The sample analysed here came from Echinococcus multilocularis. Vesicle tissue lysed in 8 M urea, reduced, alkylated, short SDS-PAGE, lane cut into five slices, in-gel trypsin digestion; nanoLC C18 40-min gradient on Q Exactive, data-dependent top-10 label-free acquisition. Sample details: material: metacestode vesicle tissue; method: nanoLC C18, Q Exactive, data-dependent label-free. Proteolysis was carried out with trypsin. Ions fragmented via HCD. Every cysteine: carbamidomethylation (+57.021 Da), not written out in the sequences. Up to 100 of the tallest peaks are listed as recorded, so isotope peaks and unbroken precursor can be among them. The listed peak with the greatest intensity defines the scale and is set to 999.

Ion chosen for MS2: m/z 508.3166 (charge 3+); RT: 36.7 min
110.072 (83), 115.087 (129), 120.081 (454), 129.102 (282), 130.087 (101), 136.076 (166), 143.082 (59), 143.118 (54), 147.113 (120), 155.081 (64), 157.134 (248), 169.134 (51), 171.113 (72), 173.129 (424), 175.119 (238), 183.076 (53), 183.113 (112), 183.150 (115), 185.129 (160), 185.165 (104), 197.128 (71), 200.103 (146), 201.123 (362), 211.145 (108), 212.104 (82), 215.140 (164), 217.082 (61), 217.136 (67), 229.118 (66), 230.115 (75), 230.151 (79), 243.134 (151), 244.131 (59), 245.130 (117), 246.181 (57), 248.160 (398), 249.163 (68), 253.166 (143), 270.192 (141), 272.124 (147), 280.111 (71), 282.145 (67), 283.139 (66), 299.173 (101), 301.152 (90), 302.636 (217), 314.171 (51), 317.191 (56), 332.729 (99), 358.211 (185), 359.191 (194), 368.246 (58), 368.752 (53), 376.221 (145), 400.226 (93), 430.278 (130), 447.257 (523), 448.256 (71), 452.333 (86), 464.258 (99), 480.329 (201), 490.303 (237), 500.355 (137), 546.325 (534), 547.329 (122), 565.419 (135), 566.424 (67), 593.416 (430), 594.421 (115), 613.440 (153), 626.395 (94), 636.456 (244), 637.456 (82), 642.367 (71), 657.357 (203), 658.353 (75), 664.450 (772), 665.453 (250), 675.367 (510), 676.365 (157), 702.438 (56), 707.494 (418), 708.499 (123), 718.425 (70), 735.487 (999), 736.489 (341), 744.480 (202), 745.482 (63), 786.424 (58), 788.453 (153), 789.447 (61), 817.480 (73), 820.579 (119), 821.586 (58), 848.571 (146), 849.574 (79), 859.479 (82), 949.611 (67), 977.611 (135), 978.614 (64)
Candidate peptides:
  IRPLLAALEVAQTK (confidence 99%)
Modifications: none | Elemental formula: C69H123N19O19 | Monoisotopic mass: 1521.9243 Da | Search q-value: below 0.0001 | Source protein: Endophilin B2 (EmuJ_000060900, A0A087VXH4) | Taxon: Echinococcus multilocularis | Order taken from the database: I1-R2, P3-L4
Fragment ions: {"147.113": "y1+", "248.160": "y2+", "376.221": "y3+", "447.257": "y4+", "546.325": "y5+", "675.367": "y6+", "788.453": "y7+", "270.192": "b2+", "480.329": "b4+", "593.416": "b5+", "664.450": "b6+", "332.729": "b6++", "735.487": "b7+", "368.246": "b7++", "848.571": "b8+", "977.611": "b9+", "129.102": "y1-H2O+", "130.087": "y1-NH3+", "230.151": "y2-H2O+", "358.211": "y3-H2O+", "359.191": "y3-NH3+", "657.357": "y6-H2O+", "253.166": "b2-NH3+", "175.119": "b3-H2O++", "452.333": "a4+", "565.419": "a5+", "636.456": "a6+", "707.494": "a7+", "820.579": "a8+", "115.087": "int. AA-CO", "143.082": "int. AA", "143.118": "int. VA-CO", "157.134": "int. LA-CO", "171.113": "int. VA", "183.150": "int. PL-CO", "185.129": "int. LA", "200.103": "int. AQ", "201.123": "int. EV-CO", "211.145": "int. PL", "212.104": "int. QT-H2O", "215.140": "int. LE-CO", "229.118": "int. EV", "230.115": "int. QT", "243.134": "int. LE", "283.139": "int. AQT-H2O", "299.173": "int. VAQ", "301.152": "int. AQT", "314.171": "int. ALE", "249.163": "y2+ isotope", "448.256": "y4+ isotope", "547.329": "y5+ isotope", "566.424": "a5+ isotope", "594.421": "b5+ isotope", "637.456": "a6+ isotope", "665.453": "b6+ isotope", "676.365": "y6+ isotope", "708.499": "a7+ isotope", "736.489": "b7+ isotope", "821.586": "a8+ isotope", "849.574": "b8+ isotope", "978.614": "b9+ isotope"}